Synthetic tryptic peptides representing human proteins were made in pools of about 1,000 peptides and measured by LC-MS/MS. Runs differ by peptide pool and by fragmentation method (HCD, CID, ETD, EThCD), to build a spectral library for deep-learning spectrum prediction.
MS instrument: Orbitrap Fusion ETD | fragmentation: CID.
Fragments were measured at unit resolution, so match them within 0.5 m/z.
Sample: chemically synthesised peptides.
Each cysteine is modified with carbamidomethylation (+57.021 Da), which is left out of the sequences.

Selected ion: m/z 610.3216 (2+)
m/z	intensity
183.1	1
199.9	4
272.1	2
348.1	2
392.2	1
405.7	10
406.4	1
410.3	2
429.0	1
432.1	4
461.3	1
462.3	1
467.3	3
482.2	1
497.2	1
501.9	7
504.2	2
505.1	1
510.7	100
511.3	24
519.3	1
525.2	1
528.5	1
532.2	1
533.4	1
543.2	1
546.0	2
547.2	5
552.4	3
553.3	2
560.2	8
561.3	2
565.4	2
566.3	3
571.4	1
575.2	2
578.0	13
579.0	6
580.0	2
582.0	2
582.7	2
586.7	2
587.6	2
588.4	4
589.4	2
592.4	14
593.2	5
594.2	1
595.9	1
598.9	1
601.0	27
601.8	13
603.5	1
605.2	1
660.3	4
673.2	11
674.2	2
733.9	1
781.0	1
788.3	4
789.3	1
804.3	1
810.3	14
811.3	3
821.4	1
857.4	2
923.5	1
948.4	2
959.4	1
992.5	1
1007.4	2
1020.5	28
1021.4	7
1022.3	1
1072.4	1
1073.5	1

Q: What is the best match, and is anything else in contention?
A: AQPLHLQCPR (confidence 99%)

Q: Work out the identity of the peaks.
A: 510.7 y8++; 1020.5 y8; 601.0 prec-H2O++; 810.3 y6; 673.2 y5; 405.7 y6++; 560.2 y4; 1021.4 y8 iso1; 547.2 b5; 199.9 b2; 432.1 y3; 660.3 b6; 788.3 b7; 811.3 y6 iso1; 272.1 y2; 561.3 y4 iso1; 674.2 y5 iso1; 789.3 b7 iso1